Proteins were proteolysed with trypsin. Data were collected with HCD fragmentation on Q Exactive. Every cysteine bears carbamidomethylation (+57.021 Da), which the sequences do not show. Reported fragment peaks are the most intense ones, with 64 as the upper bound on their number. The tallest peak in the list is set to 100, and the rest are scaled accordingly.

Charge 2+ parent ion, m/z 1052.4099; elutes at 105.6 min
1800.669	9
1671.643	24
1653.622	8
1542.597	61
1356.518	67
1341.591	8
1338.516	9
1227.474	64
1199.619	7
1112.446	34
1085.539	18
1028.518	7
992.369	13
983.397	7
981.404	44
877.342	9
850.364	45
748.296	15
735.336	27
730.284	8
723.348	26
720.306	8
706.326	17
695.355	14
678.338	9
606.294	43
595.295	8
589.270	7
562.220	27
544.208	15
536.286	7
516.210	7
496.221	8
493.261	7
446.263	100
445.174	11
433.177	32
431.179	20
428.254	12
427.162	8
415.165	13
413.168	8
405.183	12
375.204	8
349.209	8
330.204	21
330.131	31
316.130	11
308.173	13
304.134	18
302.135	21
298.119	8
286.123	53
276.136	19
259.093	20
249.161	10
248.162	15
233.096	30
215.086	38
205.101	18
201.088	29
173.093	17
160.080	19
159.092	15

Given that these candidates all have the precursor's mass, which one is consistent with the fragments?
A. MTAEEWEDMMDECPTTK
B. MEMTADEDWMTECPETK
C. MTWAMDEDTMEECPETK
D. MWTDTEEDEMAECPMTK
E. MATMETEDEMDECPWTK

MTAEEWEDMMDECPTTK, listed as A. The b and y ion matches total 20 for A, 1 for B, 2 for C, 1 for D and 3 for E.

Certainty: almost certain
Interpreted peaks: y2 at 248.162 | y3 at 349.209 | y4 at 446.263 | y5 at 606.294 | y6 at 735.336 | y7 at 850.364 | y8 at 981.404 | y9 at 1112.446 | y10 at 1227.474 | y11 at 1356.518 | y12 at 1542.597 | y13 at 1671.643 | y14 at 1800.669 | b2 at 233.096 | b3 at 304.134 | b4 at 433.177 | b5 at 562.220 | b6 at 748.296 | b7 at 877.342 | b8 at 992.369 | y4-H2O at 428.254 | y5-NH3 at 589.270 | y11-H2O at 1338.516 | y13-H2O at 1653.622 | b2-H2O at 215.086 | b3-H2O at 286.123 | b4-H2O at 415.165 | b5-H2O at 544.208 | b6-H2O at 730.284 | a2 at 205.101 | a3 at 276.136 | a4 at 405.183 | a6 at 720.306 | int. TA at 173.093 | int. AE at 201.088 | int. EE at 259.093 | int. EW-H2O at 298.119 | int. TAE at 302.135 | int. EW at 316.130 | int. AEE at 330.131 | int. EEW-H2O at 427.162 | int. TAEE at 431.179 | int. EEW at 445.174 | int. AEEW at 516.210 | imm. W at 159.092